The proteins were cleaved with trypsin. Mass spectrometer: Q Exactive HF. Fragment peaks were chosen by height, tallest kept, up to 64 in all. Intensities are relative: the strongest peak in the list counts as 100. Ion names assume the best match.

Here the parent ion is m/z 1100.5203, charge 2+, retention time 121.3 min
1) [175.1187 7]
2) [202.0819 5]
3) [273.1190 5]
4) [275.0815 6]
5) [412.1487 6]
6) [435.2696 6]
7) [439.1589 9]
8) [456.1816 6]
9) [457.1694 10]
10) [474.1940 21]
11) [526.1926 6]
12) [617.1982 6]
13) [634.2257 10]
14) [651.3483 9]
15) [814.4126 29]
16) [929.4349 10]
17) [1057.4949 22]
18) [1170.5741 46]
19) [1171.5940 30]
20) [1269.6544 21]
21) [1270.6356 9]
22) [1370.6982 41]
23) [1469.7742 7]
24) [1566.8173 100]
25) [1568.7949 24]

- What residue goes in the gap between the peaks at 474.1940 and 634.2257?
  For a gap of 160.0317, the match is cysteine (C) with carbamidomethylation, with residue mass 160.0306.

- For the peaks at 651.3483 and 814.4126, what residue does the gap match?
  The spacing of 163.0643 matches tyrosine (Y), whose residue mass is 163.0633.

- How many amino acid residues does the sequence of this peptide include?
  It has 19 residues.

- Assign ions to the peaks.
  1566.8173 -> y13+ | 1170.5741 -> y9+ | 1370.6982 -> y11+ | 814.4126 -> y6+ | 1057.4949 -> y8+ | 474.1940 -> b5+ | 1269.6544 -> y10+ | 634.2257 -> b6+ | 457.1694 -> b5-NH3+ | 929.4349 -> y7+ | 651.3483 -> y5+ | 175.1187 -> y1+ | 1469.7742 -> y12+ | 617.1982 -> b6-NH3+ | 456.1816 -> b5-H2O+ | 275.0815 -> internal NC(cam) | 435.2696 -> y3+ | 273.1190 -> b3+ | 202.0819 -> internal NS

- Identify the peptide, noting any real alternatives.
  1. TGNSNC(cam)PVTVLQDYSEIFR	firm, 99%

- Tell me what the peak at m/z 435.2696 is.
  That peak, m/z 435.2696, is y3+: the last 3 residues (IFR), charge 1+.

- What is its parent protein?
  Kunitz trypsin protease inhibitor (KTI-2, B1ACD5), residues 60 to 78; number of other genes with the same peptide: 2.

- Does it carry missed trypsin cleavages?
  Missed cleavages: none.